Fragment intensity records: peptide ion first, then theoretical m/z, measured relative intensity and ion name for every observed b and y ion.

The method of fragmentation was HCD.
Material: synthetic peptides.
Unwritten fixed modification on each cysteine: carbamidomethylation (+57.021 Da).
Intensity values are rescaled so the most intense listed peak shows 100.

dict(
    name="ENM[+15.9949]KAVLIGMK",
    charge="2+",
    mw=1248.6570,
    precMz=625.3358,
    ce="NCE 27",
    peak_mz=[147.113, 244.093, 278.153, 335.175, 448.259, 503.793, 560.815, 561.343, 660.411, 731.448, 859.543],
    relInt=[67, 17, 17, 100, 33, 50, 50, 67, 50, 100, 50],
    assignment=["y(1)", "b(2)", "y(2)", "y(3)", "y(4)", "y(9)^2", "y(10)^2", "y(5)", "y(6)", "y(7)", "y(8)"]
)

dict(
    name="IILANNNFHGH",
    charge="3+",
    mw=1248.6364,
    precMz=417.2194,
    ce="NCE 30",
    peak_mz=[156.077, 213.098, 227.175, 350.157, 363.159, 420.181, 455.699, 497.226, 512.241, 611.268, 725.311, 839.354, 910.391],
    relInt=[34, 62, 100, 79, 16, 54, 63, 26, 28, 28, 47, 76, 81],
    assignment=["y(1)", "y(2)", "b(2)", "y(3)", "y(6)^2", "y(7)^2", "y(8)^2", "y(4)", "y(9)^2", "y(5)", "y(6)", "y(7)", "y(8)"]
)

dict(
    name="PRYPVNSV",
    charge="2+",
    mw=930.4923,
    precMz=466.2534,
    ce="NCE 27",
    peak_mz=[118.086, 205.118, 254.161, 257.642, 307.176, 319.161, 364.198, 407.714, 417.224, 418.230, 515.282, 613.346, 678.346, 727.389, 814.421, 834.447],
    relInt=[32, 71, 20, 6, 14, 12, 34, 29, 18, 6, 5, 93, 8, 100, 34, 3],
    assignment=["y(1)", "y(2)", "b(2)", "b(4)^2", "b(5)^2", "y(3)", "b(6)^2", "b(7)^2", "b(3)", "y(4)", "y(5)", "b(5)", "y(6)", "b(6)", "b(7)", "y(7)"]
)